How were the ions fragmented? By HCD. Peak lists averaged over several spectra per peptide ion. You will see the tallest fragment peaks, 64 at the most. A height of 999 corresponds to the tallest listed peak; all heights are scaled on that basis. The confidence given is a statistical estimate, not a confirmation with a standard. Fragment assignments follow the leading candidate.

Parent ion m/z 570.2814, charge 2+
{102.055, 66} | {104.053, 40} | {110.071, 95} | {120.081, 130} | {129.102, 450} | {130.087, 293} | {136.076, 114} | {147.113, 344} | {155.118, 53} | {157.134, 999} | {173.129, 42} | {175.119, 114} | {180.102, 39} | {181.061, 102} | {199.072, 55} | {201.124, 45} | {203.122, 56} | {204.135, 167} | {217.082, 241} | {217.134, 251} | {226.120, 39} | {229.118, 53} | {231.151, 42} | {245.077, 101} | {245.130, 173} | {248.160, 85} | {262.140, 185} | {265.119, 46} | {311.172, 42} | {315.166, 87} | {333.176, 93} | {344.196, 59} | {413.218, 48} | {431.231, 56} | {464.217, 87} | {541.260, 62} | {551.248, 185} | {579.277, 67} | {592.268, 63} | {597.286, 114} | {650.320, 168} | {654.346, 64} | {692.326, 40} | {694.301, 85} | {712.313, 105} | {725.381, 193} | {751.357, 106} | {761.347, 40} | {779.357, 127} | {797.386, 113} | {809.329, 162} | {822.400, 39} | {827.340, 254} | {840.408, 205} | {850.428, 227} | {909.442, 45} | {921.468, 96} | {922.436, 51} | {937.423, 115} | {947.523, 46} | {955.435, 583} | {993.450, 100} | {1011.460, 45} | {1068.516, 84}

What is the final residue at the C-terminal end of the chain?
The residue is lysine (K).

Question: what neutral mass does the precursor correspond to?
Evaluating 2 × (m/z − 1.00728) gives 1138.548 Da.

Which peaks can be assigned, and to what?
| m/z | ion |
|---|---|
| 147.113 | y1 |
| 541.260 | y5 |
| 654.346 | y6 |
| 725.381 | y7 |
| 840.408 | y8 |
| 955.435 | y9 |
| 1068.516 | y10 |
| 993.450 | b10 |
| 129.102 | y1-18 |
| 130.087 | y1-17 |
| 822.400 | y8-18 |
| 937.423 | y9-18 |
| 157.134 | a2 |

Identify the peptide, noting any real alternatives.
ALDDAIASVDK plus a sodium ion in place of a proton (+21.982 Da), site not determined [confident]

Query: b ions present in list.
b10.